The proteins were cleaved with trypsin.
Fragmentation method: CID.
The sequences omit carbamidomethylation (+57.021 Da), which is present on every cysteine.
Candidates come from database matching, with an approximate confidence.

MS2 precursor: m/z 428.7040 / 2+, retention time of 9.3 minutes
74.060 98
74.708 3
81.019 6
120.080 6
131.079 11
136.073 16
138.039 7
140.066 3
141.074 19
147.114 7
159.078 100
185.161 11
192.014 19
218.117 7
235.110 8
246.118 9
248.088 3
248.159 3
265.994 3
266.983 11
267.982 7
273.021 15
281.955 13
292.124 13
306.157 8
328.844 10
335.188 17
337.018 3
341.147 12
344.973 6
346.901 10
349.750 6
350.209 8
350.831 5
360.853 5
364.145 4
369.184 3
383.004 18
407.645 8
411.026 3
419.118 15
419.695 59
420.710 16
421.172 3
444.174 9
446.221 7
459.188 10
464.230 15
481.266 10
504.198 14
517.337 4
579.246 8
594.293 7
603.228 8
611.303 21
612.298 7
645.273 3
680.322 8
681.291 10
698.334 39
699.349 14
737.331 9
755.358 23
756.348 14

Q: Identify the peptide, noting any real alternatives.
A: TGSFESTK (99%)

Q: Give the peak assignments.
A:
74.060	a1
120.080	Imm-F
147.114	y1
159.078	b2
218.117	a3
235.110	SF internal
248.159	y2
306.157	y5^2+
335.188	y3
369.184	y7-H2O^2+
419.695	precursor-H2O^2+
421.172	GSFE internal
446.221	y4-H2O
464.230	y4
611.303	y5
680.322	y6-H2O
698.334	y6
755.358	y7

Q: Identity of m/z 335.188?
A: Assignment for m/z 335.188: y3, i.e. the last 3 residues (STK), charge 1+.

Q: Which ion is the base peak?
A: The annotation at m/z 159.078 is b2, which stands for the first 2 residues (TG), charge 1+.